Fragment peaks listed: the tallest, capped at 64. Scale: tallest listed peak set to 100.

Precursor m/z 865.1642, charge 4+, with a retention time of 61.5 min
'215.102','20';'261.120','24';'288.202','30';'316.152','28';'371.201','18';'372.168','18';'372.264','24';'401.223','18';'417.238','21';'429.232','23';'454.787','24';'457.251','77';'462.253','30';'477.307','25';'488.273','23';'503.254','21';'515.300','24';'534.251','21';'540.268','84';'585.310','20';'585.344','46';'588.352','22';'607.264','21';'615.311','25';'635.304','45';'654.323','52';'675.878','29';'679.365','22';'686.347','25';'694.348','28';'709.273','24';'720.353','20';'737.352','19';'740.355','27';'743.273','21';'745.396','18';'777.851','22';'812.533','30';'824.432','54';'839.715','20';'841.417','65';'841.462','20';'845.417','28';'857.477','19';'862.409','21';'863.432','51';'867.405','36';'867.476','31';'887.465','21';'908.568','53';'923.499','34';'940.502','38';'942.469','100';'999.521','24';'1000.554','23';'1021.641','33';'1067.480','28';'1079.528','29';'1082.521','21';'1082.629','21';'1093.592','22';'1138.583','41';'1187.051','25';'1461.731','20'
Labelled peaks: 288.20 (y2 +LR) | 417.24 (y3 +E) | 694.35 (y5 +YN) | 841.42 (y6 +F) | 942.47 (y7 +T) | 1079.53 (y8 +H) | 540.27 (y8^2) | 635.30 (y14^3) | 1067.48 (y16^2 +DD) | 261.12 (b2 +YP) | 503.25 (b4 +IE)
Proposed sequence: YPIEHGIVNNWDDMEKIWHHTFYNELR at M+1 (prob. 0.85)
Chemical formula: C159H222N42O44S
Bonds covered: 10 of 26
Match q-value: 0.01
Precursor neutral mass: 3456.628 Da (M+1 peak)
Residues the ladder does not order: Y1-P2, I3-E4, H5-W11, M14-H19, Y23-N24, L26-R27

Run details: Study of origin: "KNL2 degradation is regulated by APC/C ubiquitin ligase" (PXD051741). The sample was prepared from Arabidopsis thaliana. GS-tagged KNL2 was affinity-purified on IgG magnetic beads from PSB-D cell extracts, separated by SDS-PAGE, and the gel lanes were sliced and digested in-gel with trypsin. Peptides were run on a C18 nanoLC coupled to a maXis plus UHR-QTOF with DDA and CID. Sample details: extract: IgG bead affinity purification, in-gel tryptic digest. Digestion enzyme: trypsin. Spectra were acquired on maXis.